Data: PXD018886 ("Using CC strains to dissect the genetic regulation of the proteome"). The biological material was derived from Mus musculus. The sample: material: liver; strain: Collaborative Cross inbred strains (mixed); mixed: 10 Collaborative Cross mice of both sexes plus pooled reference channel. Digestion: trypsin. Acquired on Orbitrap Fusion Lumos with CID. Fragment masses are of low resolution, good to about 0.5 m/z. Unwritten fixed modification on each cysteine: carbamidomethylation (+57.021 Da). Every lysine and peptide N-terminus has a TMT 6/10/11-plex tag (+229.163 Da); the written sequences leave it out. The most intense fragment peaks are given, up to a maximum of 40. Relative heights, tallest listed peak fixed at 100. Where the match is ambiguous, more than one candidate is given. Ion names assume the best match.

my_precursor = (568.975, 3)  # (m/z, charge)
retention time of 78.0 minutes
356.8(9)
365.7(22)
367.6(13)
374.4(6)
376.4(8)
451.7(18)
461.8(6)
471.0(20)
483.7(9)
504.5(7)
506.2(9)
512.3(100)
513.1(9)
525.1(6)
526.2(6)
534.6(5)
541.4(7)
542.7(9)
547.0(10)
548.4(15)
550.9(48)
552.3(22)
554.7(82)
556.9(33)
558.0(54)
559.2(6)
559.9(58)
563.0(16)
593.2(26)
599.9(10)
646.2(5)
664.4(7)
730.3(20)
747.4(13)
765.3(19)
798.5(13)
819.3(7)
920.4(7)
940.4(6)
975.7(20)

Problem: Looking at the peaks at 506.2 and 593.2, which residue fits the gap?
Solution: Gap: 87.0 | Match: serine (S) | Residue mass: 87.0

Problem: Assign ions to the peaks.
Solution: 506.2 -> y4 | 593.2 -> y5 +S | 730.3 -> y6 +H | 365.7 -> y6++ | 940.4 -> y8 +PL | 471.0 -> y8++ | 664.4 -> b3 +FWT | 765.3 -> b4 +T | 556.9 -> b7++ +PLH | 356.8 -> y6-H2O++ | 461.8 -> y8-H2O++ | 512.3 -> y9-H2O++ | 646.2 -> b3-H2O

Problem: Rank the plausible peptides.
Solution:
1) FWTTPLHSISMR [0.99]